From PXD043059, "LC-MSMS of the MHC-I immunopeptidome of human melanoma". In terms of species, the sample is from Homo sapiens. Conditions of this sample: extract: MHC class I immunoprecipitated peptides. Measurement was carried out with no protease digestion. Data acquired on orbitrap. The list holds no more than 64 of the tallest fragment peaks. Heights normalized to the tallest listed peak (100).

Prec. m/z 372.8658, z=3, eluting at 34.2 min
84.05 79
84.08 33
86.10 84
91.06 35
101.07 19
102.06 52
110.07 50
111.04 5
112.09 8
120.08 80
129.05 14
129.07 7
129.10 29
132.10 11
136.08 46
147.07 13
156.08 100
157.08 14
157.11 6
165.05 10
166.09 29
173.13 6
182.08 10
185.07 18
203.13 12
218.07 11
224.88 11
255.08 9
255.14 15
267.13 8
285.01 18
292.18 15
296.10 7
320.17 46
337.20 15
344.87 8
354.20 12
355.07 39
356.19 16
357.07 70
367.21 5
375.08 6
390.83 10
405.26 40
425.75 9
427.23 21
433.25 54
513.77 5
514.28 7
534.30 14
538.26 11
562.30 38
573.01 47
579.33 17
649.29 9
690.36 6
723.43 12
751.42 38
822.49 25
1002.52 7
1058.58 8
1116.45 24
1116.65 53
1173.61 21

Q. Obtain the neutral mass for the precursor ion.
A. Subtract 1.00728 from the m/z and multiply the result by 3: 1115.576 Da.

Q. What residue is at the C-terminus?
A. Residue: histidine (H).

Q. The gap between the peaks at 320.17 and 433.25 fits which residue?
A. It works out to 113.08, which fits leucine or isoleucine (L/I) (residue mass 113.08).

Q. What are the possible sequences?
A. RYIEQATVH (almost certain)

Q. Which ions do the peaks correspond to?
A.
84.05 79 E-H2O immonium
84.08 33 none
86.10 84 L/I immonium
91.06 35 none
101.07 19 Q immonium
102.06 52 E immonium
110.07 50 H immonium
111.04 5 none
112.09 8 R-NH3 immonium
120.08 80 none
129.05 14 none
129.07 7 none
129.10 29 none
132.10 11 none
136.08 46 Y immonium
147.07 13 none
156.08 100 y1
157.08 14 none
157.11 6 none
165.05 10 none
166.09 29 none
173.13 6 none
182.08 10 none
185.07 18 none
203.13 12 none
218.07 11 none
224.88 11 none
255.08 9 none
255.14 15 y2
267.13 8 none
285.01 18 none
292.18 15 a2
296.10 7 none
320.17 46 b2
337.20 15 none
344.87 8 none
354.20 12 none
355.07 39 none
356.19 16 y3
357.07 70 none
367.21 5 none
375.08 6 none
390.83 10 none
405.26 40 a3
425.75 9 none
427.23 21 y4
433.25 54 b3
513.77 5 none
514.28 7 none
534.30 14 a4
538.26 11 y5-NH3
562.30 38 b4
573.01 47 none
579.33 17 none
649.29 9 none
690.36 6 b5
723.43 12 none
751.42 38 none
822.49 25 none
1002.52 7 none
1058.58 8 none
1116.45 24 none
1116.65 53 none
1173.61 21 none

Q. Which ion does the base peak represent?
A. m/z: 156.08 | Ion: y1 | Description: the last residue (H), charge 1+

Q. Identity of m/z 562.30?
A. The ion at m/z 562.30 is b4, corresponding to the first 4 residues (RYIE), charge 1+.

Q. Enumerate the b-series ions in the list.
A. b2, b3, b4 and b5.

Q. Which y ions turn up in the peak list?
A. y1, y2, y3 and y4.